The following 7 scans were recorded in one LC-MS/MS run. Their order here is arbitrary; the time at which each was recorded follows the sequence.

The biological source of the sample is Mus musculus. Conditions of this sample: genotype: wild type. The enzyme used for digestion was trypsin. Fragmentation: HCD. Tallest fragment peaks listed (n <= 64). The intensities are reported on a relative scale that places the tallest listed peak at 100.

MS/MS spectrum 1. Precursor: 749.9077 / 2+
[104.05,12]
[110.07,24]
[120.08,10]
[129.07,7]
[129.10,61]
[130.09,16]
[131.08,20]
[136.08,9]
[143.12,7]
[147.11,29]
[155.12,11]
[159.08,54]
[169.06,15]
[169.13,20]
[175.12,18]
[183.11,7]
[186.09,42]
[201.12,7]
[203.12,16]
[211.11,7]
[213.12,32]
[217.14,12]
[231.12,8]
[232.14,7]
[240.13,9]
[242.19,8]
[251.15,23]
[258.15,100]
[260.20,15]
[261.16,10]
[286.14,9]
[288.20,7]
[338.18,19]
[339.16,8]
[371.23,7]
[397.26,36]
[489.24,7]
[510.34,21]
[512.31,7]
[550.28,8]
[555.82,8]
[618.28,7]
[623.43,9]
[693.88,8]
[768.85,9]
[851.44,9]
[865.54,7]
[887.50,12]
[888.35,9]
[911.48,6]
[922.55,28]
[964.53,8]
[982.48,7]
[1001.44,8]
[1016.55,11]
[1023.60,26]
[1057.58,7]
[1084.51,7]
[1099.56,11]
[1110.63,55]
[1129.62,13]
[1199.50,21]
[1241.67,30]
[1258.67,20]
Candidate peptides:
* SAVMSTGNQLLHLK: very strong
Fragment assignments:
immonium M 104.05
immonium H 110.07
y1-H2O 129.10
y1-NH3 130.09
a2 131.08
y1 147.11
b2 159.08
int. VM-CO 203.12
int. VM 231.12
b3-H2O 240.13
y2-H2O 242.19
int. LH 251.15
b3 258.15
y2 260.20
y3 397.26
y4 510.34
y9++ 512.31
y10++ 555.82
y5 623.43
y7 865.54
y8 922.55
y9 1023.60
y10 1110.63
y11 1241.67
Retention time: 69.3 min

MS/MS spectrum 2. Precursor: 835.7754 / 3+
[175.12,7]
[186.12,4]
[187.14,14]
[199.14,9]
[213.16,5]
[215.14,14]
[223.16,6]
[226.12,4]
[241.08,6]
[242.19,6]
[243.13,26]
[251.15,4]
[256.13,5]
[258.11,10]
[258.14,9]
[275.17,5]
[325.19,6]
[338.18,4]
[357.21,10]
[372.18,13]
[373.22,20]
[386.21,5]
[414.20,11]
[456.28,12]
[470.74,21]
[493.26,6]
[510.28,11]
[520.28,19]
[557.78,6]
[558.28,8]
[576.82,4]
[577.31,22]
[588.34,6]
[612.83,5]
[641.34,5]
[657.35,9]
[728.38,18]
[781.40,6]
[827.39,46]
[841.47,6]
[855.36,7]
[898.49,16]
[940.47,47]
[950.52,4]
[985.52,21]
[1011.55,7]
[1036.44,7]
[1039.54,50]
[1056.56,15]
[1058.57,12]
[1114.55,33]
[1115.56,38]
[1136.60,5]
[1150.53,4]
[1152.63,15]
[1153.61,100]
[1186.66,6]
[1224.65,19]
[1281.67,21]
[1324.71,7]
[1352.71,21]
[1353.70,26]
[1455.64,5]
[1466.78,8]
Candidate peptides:
* IRDTPEDIVLEAPASGLAFHPTR: very strong
Fragment assignments:
y1 175.12
int. IV 213.16
int. LE-CO 215.14
int. LE 243.13
int. PAS 256.13
int. SGL 258.14
y3 373.22
b7++ 414.20
b8++ 470.74
y9++ 493.26
y4 510.28
b9++ 520.28
b10++ 576.82
y11++ 577.31
y12++ 612.83
b11++ 641.34
y5 657.35
y6 728.38
b7 827.39
y7 841.47
y8 898.49
b8 940.47
y9 985.52
a9 1011.55
b9 1039.54
y10 1056.56
b10 1152.63
y11 1153.61
y12 1224.65
b11 1281.67
a12 1324.71
b12 1352.71
y13 1353.70
y14 1466.78
Retention time: 99.2 min

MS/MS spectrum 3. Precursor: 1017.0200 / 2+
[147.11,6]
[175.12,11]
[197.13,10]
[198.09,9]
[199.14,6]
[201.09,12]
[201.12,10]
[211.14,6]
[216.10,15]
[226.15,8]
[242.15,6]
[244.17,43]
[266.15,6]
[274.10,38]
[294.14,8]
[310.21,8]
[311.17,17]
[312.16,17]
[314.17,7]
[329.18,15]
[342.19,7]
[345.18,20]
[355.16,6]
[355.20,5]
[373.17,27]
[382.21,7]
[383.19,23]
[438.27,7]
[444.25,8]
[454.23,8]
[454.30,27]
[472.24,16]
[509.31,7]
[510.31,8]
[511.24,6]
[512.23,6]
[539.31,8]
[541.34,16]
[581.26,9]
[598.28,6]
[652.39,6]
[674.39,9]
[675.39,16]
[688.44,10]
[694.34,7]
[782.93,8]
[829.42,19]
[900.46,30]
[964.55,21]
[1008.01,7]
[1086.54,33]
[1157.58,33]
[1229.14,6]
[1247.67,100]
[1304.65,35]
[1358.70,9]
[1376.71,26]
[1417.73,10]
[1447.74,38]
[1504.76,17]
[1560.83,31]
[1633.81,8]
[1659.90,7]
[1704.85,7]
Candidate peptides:
* QSLAESLFAWAC(+57.02)QSPLPK: strong
Fragment assignments:
y1 147.11
b2-H2O 198.09
int. AE 201.09
int. SL 201.12
int. PL 211.14
b2 216.10
y2-H2O 226.15
y2 244.17
b3-H2O 311.17
b3-NH3 312.16
int. LAE 314.17
b3 329.18
b4-H2O 382.21
b4-NH3 383.19
y4 454.30
b5-NH3 512.23
y5 541.34
b6-H2O 598.28
y7 829.42
y8 900.46
prec-H2O++ 1008.01
y9 1086.54
y10 1157.58
y11 1304.65
y12 1417.73
y13 1504.76
y14 1633.81
y15 1704.85
Retention time: 128.3 min

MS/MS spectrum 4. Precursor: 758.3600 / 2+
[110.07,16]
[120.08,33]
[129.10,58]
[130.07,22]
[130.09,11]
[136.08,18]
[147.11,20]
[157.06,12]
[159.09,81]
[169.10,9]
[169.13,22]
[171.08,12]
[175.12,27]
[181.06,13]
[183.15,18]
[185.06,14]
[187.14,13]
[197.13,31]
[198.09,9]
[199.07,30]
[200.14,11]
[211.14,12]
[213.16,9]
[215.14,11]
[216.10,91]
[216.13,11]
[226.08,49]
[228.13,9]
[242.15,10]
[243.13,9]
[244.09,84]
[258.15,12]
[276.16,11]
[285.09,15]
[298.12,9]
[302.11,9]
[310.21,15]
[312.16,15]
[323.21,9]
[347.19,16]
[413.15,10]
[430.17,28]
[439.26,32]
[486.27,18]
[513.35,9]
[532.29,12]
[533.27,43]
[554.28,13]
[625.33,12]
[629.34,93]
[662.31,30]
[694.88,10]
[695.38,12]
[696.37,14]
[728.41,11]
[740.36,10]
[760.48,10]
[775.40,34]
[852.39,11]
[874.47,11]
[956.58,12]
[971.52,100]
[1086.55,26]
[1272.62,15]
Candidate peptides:
* NEWDPVIEWAEK: very strong
Fragment assignments:
y1-H2O 129.10
y1-NH3 130.09
y1 147.11
immonium W 159.09
int. PV-CO 169.13
int. PV 197.13
int. VI 213.16
int. IE-CO 215.14
a2 216.10
b2-H2O 226.08
int. IE 243.13
b2 244.09
y2-H2O 258.15
y2 276.16
int. WD 302.11
int. PVI 310.21
int. DPV 312.16
y3 347.19
b3-NH3 413.15
b3 430.17
int. PVIE 439.26
y8++ 486.27
y4 533.27
int. PVIEW 625.33
y5 662.31
int. PVIEWA 696.37
y6 775.40
y7 874.47
y8 971.52
y9 1086.55
y10 1272.62
Retention time: 115.8 min

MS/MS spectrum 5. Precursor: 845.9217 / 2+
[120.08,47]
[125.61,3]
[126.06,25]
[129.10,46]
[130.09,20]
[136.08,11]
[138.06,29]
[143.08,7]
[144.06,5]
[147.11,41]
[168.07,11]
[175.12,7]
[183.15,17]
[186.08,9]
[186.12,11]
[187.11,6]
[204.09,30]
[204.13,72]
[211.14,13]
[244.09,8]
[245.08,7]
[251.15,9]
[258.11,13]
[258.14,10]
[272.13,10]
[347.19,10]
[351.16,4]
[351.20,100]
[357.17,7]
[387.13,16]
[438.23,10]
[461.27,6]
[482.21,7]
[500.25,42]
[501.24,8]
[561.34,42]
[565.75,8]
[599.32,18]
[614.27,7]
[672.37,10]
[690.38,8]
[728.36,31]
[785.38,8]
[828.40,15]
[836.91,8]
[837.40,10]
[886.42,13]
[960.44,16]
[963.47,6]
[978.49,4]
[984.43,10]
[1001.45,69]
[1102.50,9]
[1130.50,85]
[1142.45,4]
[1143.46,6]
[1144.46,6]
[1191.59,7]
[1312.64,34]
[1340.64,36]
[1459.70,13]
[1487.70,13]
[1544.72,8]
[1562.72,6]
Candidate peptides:
* RDLDVEGTDEPIFGK: very strong
Fragment assignments:
immonium F 120.08
y1-H2O 129.10
y1-NH3 130.09
y1 147.11
int. PI-CO 183.15
y2-H2O 186.12
y2-NH3 187.11
y2 204.13
int. PI 211.14
int. DE 245.08
b2 272.13
y3 351.20
b4 500.25
y5 561.34
b10++ 565.75
b5 599.32
b11++ 614.27
y6-H2O 672.37
y6 690.38
b6 728.36
b7 785.38
prec-H2O++ 836.91
prec-NH3++ 837.40
b8 886.42
y9 963.47
b9-NH3 984.43
b9 1001.45
a10 1102.50
b10 1130.50
y11 1191.59
a12 1312.64
b12 1340.64
a13 1459.70
b13 1487.70
b14 1544.72
Retention time: 75.9 min

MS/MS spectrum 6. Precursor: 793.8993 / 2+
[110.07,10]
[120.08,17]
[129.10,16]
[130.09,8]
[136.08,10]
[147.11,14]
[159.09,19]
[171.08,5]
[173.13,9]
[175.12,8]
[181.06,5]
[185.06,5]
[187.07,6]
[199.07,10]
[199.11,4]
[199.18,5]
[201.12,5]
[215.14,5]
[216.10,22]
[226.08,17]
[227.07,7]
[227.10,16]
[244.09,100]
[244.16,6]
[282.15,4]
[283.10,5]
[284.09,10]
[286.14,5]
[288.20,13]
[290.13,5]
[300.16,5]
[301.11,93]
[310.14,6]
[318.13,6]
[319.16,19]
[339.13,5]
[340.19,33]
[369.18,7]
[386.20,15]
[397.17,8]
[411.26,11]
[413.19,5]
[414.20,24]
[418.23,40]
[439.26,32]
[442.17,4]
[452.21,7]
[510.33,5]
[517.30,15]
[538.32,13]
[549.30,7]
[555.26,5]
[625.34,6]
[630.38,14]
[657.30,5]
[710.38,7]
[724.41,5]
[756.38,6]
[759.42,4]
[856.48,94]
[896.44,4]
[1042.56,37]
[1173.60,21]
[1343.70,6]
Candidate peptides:
* NEGLMWPELVVGDK: very strong
Fragment assignments:
y1-H2O 129.10
y1-NH3 130.09
y1 147.11
immonium W 159.09
int. EG 187.07
int. PE-CO 199.11
a2 216.10
b2-H2O 226.08
b2-NH3 227.07
int. PE 227.10
b2 244.09
int. EGL-H2O 282.15
b3-H2O 283.10
b3-NH3 284.09
int. MW-CO 290.13
int. EGL 300.16
b3 301.11
int. MW 318.13
y3 319.16
int. PEL 340.19
a4 386.20
b4-NH3 397.17
int. WPE 413.19
b4 414.20
y4 418.23
int. PELV 439.26
int. PELVV 538.32
y6 630.38
y7 759.42
y8 856.48
y9 1042.56
y10 1173.60
y12 1343.70
Retention time: 119.5 min

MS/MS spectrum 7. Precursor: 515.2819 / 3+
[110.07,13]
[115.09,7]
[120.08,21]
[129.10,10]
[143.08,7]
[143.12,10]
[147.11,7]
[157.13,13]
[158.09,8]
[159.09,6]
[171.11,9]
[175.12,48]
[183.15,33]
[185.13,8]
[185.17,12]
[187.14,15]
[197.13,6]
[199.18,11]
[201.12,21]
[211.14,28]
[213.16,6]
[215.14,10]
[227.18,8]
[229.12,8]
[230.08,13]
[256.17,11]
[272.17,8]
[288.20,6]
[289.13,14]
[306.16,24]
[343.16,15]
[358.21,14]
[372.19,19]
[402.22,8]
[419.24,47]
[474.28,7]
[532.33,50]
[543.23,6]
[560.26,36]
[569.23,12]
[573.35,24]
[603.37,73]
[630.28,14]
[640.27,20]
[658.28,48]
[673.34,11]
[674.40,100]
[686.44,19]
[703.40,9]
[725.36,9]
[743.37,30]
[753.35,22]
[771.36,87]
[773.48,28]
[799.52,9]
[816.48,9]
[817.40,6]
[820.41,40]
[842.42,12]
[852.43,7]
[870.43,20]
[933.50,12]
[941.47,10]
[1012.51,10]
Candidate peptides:
* EGDREAIVAALLMR: very strong
Fragment assignments:
int. AA-CO 115.09
int. AA 143.08
int. VA-CO 143.12
int. AI-CO 157.13
y1-NH3 158.09
int. VA 171.11
y1 175.12
int. AI 185.13
int. IV-CO 185.17
int. LL-CO 199.18
int. IV 213.16
int. LL 227.18
int. AAL 256.17
y2-NH3 289.13
y2 306.16
y3-NH3 402.22
y3 419.24
y4 532.33
b5-H2O 569.23
y5 603.37
a6 630.28
b6-H2O 640.27
b6 658.28
y6 674.40
a7 743.37
b7-H2O 753.35
b7 771.36
y7 773.48
b8-H2O 852.43
b8 870.43
b9 941.47
b10 1012.51
Retention time: 104.1 min